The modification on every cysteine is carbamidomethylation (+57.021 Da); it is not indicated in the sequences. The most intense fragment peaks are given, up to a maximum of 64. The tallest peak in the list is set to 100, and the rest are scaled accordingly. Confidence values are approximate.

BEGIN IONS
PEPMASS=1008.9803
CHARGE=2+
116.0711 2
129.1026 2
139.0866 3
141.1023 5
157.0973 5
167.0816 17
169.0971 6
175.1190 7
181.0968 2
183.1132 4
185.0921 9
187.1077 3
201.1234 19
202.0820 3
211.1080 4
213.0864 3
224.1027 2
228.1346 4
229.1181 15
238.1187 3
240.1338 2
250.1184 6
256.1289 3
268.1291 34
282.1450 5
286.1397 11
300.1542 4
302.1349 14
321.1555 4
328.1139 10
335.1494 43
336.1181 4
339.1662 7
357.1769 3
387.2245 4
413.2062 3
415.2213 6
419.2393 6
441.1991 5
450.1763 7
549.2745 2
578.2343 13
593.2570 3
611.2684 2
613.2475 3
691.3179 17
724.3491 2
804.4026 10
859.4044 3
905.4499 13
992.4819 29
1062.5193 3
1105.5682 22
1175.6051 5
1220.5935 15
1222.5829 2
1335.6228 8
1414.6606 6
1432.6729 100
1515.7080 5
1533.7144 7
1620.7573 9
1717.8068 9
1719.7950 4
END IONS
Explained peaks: y1 +R (175.1190); y2 +C (335.1494); y3 +D (450.1763); y4 +Q (578.2343); y5 +L (691.3179); y6 +L (804.4026); y7 +T (905.4499); y8 +S (992.4819); y9 +L (1105.5682); y10 +D (1220.5935); y11 +D (1335.6228); y12 +P (1432.6729); y13 +T (1533.7144); y14 +S (1620.7573); y15 +P (1717.8068); y15++ (859.4044); b2 +EV (229.1181); b3 +A (300.1542); y12-H2O (1414.6606); y13-H2O (1515.7080); b2-H2O (211.1080); b3-H2O (282.1450); a2 (201.1234); internal AP-CO (141.1023); internal PS-CO (157.0973); internal PS-H2O (167.0816); internal AP (169.0971); internal PS (185.0921); internal PD (213.0864); internal APS-H2O (238.1187); internal APS (256.1289); internal PST-H2O (268.1291); internal PST (286.1397); internal PDD (328.1139); internal LQD (357.1769); internal PDDL (441.1991); internal PSTPDD (613.2475)
Shortlist: {"EVAPSTPDDLSTLLQDCR": 0.99}
Modified residues: only the fixed ones; Elemental formula: C83H137N23O33S; Calculated monoisotopic mass: 2015.9470 Da; Intensity explained: 82%

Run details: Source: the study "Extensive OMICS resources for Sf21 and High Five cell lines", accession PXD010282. Species listed for the study: Spodoptera frugiperda and Trichoplusia ni. The peptides come from proteins digested with trypsin. Fragment m/z values are singly charged equivalents where a charge could be assigned, and as recorded otherwise.